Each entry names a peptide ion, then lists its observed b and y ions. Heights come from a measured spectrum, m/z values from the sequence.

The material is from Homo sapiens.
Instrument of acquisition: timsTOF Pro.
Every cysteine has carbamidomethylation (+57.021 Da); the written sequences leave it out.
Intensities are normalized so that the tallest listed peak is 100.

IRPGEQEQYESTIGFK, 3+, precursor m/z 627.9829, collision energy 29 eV
1230.575 : 19.6 b10
1201.573 : 75.7 y10
944.472 : 31.5 y8
938.469 : 17.4 b8
810.410 : 30.2 b7
806.878 : 50.6 y14++
781.409 : 49.4 y7
766.373 : 29.8 b13++
681.368 : 28.9 b6
659.307 : 57.9 b11++
652.366 : 100.0 y6
565.334 : 66.8 y5
553.309 : 70.2 b5
551.270 : 22.6 b9++
536.769 : 47.2 y9++
472.740 : 45.9 y8++
469.738 : 36.2 b8++
464.287 : 33.2 y4
405.709 : 37.5 b7++
351.203 : 35.7 y3
294.181 : 18.3 y2
270.192 : 30.2 b2

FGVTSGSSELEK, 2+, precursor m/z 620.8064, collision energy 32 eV
1093.537 : 16.8 y11
1036.516 : 45.9 y10
937.447 : 57.3 y9
836.400 : 82.2 y8
749.368 : 46.5 y7
692.346 : 24.9 y6
605.314 : 42.2 y5
518.282 : 48.7 y4
405.213 : 29.2 b4
304.166 : 100.0 b3

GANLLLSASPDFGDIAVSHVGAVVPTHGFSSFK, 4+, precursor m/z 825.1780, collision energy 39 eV
1333.690 : 59.2 y13
1236.121 : 85.7 y24++
1205.631 : 11.2 y11
1187.595 : 100.0 y23++
1130.081 : 68.4 y22++
1106.563 : 40.8 y10
1056.547 : 100.0 y21++
1028.036 : 51.0 y20++
1007.495 : 80.6 y9
913.981 : 55.1 y18++
828.928 : 82.7 y16++
809.394 : 93.9 y7
469.277 : 94.9 b5
468.245 : 84.7 y4
381.213 : 75.5 y3
356.193 : 95.9 b4

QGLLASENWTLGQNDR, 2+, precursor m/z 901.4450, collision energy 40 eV
1616.803 : 46.4 y14
1503.719 : 44.3 y13
1390.635 : 28.6 y12
1319.597 : 66.4 y11
1232.565 : 37.1 y10
1213.621 : 73.6 b11
1103.523 : 24.3 y9
999.489 : 27.9 b9
989.480 : 54.3 y8
813.410 : 50.0 b8
803.401 : 67.1 y7
702.353 : 56.4 y6
699.367 : 32.2 b7
589.269 : 67.9 y5
570.325 : 67.1 b6
532.247 : 42.1 y4
483.293 : 64.3 b5
412.255 : 52.9 b4
404.189 : 73.6 y3
299.171 : 61.4 b3
290.146 : 100.0 y2

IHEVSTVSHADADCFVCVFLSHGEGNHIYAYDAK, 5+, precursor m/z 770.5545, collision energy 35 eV
1474.671 : 43.8 y13
1144.527 : 43.1 b20++
1094.526 : 71.2 y9
1040.981 : 62.3 y18++
980.484 : 53.4 y8
964.917 : 32.2 b17++
960.966 : 32.9 y17++
911.431 : 50.7 y16++
884.902 : 61.6 b16++
843.425 : 89.1 y7
837.897 : 85.6 y15++
835.367 : 76.7 b15++
781.355 : 65.1 y14++
766.409 : 47.9 b7
761.833 : 100.0 b14++
730.341 : 49.3 y6
681.818 : 58.2 b13++
624.304 : 65.8 b12++
588.786 : 80.1 b11++
567.277 : 50.0 y5
496.240 : 48.6 y4
479.261 : 73.3 b4
422.216 : 71.9 y7++
380.193 : 52.7 b3

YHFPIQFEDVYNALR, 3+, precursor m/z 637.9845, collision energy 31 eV
1177.531 : 23.8 b9
1126.553 : 30.0 y9
1062.504 : 29.1 b8
979.484 : 25.1 y8
933.462 : 21.1 b7
850.442 : 55.1 y7
786.393 : 38.8 b6
735.415 : 42.7 y6
658.335 : 35.7 b5
636.346 : 100.0 y5
545.251 : 46.3 b4
473.283 : 25.1 y4
448.198 : 38.3 b3
393.700 : 42.3 b6++
359.240 : 17.2 y3
301.130 : 41.8 b2
273.129 : 43.2 b4++